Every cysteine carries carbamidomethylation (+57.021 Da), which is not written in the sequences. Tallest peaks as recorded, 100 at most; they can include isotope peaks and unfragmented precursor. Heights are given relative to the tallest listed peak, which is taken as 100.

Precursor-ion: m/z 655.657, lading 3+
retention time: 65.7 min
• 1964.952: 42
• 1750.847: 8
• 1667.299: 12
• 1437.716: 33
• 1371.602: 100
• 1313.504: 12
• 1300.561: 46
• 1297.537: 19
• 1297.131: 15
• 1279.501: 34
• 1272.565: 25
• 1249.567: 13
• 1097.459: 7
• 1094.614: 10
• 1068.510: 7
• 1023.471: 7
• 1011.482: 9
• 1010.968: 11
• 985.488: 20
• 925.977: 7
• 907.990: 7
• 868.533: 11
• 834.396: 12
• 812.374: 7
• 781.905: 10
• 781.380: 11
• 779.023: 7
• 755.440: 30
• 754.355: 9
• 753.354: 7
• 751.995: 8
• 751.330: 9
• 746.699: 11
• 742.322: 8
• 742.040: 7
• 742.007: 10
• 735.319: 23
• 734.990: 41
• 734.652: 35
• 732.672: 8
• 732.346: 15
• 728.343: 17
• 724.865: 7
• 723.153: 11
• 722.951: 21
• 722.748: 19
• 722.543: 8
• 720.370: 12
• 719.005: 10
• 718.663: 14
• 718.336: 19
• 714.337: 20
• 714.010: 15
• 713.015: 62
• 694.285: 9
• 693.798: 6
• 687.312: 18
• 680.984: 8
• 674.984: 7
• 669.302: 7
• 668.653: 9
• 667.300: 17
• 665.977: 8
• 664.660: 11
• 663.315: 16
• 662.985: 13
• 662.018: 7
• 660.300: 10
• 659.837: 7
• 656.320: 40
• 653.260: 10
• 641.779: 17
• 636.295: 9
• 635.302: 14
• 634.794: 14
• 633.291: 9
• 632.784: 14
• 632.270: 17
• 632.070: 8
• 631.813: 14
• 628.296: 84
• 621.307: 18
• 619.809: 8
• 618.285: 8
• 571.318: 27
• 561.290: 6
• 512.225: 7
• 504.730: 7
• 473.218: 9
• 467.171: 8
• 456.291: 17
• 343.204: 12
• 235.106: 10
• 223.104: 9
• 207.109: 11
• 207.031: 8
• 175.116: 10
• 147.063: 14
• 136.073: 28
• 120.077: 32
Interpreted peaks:
m/z 175.116: y1 +R
m/z 343.204: y3 +PA
m/z 456.291: y4 +L
m/z 571.318: y5 +D
m/z 755.440: y7 +AI
m/z 868.533: y8 +L
m/z 724.865: y13^2
m/z 925.977: y17^2
m/z 1964.952: parent
Potential peptides: {"GGTGMIMSNPELAIDLPAR with a sodium ion in place of a proton (+21.982 Da); the site is not settled": "40%"}
Measured neutral mass: 1963.949 Da

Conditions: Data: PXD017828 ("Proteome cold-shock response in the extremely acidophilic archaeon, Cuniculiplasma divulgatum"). The sample under study is from Cuniculiplasma divulgatum. Proteins were subjected to digestion with trypsin.